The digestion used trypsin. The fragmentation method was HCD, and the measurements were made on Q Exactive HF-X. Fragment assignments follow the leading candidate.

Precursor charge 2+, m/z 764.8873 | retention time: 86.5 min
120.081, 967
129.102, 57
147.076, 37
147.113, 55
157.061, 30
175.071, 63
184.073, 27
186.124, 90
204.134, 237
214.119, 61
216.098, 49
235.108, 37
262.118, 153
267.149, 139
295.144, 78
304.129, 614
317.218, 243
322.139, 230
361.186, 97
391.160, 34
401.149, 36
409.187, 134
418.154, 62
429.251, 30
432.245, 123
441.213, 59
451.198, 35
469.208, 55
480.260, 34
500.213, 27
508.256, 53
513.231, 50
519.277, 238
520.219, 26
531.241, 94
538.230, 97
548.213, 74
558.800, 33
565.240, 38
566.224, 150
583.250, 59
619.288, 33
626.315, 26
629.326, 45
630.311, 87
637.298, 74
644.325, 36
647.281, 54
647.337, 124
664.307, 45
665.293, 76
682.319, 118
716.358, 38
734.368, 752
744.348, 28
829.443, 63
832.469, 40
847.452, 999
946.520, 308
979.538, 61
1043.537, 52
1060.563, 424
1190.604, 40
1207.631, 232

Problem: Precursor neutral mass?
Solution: First m/z − 1.00728, then × 2: 1527.760 Da.

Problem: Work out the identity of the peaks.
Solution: 147.113: y1, 204.134: y2, 317.218: y3, 432.245: y4, 519.277: y5, 647.337: y6, 734.368: y7, 847.452: y8, 946.520: y9, 1060.563: y10, 1207.631: y11, 175.071: b2, 322.139: b3, 469.208: b4, 583.250: b5, 682.319: b6, 129.102: y1-H2O, 186.124: y2-H2O, 629.326: y6-H2O, 630.311: y6-NH3, 716.358: y7-H2O, 829.443: y8-H2O, 1043.537: y10-NH3, 1190.604: y11-NH3, 157.061: b2-H2O, 304.129: b3-H2O, 451.198: b4-H2O, 565.240: b5-H2O, 566.224: b5-NH3, 664.307: b6-H2O, 665.293: b6-NH3, 147.076: a2, 441.213: a4, 214.119: NV internal, 216.098: SQ internal, 235.108: SF internal, 262.118: FN internal, 267.149: FF-CO internal, 295.144: FF internal, 361.186: FNV internal, 409.187: FFN internal, 418.154: SQSD internal, 508.256: FFNV internal, 120.081: F immonium

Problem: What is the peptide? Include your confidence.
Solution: SSFFNVLSQSDLGK
Confidence: 0.99
Lower-ranked matches: nothing close